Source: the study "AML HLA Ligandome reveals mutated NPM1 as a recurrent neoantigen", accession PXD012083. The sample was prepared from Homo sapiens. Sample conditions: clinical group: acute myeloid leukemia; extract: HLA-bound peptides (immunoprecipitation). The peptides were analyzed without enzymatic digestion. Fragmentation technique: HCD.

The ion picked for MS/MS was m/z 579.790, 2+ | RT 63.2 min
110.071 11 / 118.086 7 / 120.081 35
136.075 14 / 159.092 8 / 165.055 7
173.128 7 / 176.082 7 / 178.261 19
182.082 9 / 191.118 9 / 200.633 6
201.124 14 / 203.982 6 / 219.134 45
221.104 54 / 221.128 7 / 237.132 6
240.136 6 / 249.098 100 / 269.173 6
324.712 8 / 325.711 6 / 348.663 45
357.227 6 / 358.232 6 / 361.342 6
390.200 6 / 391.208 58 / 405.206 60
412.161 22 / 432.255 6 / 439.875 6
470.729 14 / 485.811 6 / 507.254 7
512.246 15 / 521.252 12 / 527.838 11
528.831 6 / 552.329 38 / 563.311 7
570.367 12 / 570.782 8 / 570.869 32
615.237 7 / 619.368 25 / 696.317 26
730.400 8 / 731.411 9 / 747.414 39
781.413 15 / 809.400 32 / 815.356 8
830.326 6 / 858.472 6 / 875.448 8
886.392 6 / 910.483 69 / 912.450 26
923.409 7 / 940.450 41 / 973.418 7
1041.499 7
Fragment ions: y1 (118.09) | y2 (219.13) | y5 (619.37) | y6 (747.41) | y7 (910.48) | b2 (249.10) | b3 (412.16) | b5 (696.32) | b5++ (348.66) | b6 (809.40) | b6++ (405.21) | b7 (940.45) | b7++ (470.73) | b8 (1041.50) | b8++ (521.25) | y2-H2O (201.12) | y6-NH3 (730.40) | b7-NH3 (923.41) | b8-H2O++ (512.25) | a2 (221.10) | a6 (781.41) | a7 (912.45) | precursor-H2O++ (570.78) | imm. H (110.07) | imm. Y (136.08)
Match: [-17.0265]-QHYQRLMTV
Probability: 99%
Molecular formula: C51H79N15O14S
Matched intensity: 63%
Bond coverage: 7 of 8
Taxon: Homo sapiens
Order not fixed by the main ion series: Q1-H2